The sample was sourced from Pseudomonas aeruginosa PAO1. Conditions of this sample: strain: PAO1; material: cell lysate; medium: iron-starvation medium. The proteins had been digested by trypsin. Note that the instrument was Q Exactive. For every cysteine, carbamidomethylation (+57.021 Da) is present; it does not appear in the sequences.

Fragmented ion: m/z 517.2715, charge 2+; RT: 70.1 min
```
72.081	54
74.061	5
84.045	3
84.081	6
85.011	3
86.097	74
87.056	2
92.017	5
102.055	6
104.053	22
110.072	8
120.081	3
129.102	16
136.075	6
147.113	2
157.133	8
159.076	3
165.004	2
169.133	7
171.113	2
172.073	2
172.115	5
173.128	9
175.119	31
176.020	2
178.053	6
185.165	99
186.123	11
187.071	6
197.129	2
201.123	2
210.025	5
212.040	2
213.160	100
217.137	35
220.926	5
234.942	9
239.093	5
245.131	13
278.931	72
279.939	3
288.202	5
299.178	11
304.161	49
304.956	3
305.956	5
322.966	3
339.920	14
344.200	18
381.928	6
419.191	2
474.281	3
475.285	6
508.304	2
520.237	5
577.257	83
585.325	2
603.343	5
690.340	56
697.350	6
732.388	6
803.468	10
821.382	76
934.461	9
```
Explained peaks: 175.12 (y1 +R), 304.16 (y2 +E), 419.19 (y3 +D), 520.24 (y4 +T), 577.26 (y5 +G), 690.34 (y6 +I), 821.38 (y7 +M), 934.46 (y8 +L), 213.16 (b2 +VL), 344.20 (b3 +M), 185.17 (a2), 159.08 (internal-GT), 171.11 (internal-IG), 217.14 (internal-LM-CO), 245.13 (internal-LM), 72.08 (immonium V), 74.06 (immonium T), 84.05 (immonium E-H2O), 86.10 (immonium L/I), 102.06 (immonium E), 104.05 (immonium M)
First choice: VLMIGTDER - 0.99
Mods: none | Intensity explained: 71% | Backbone bonds with an ion: 8 of 8 | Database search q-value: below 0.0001 | Neutral mass: 1032.528 Da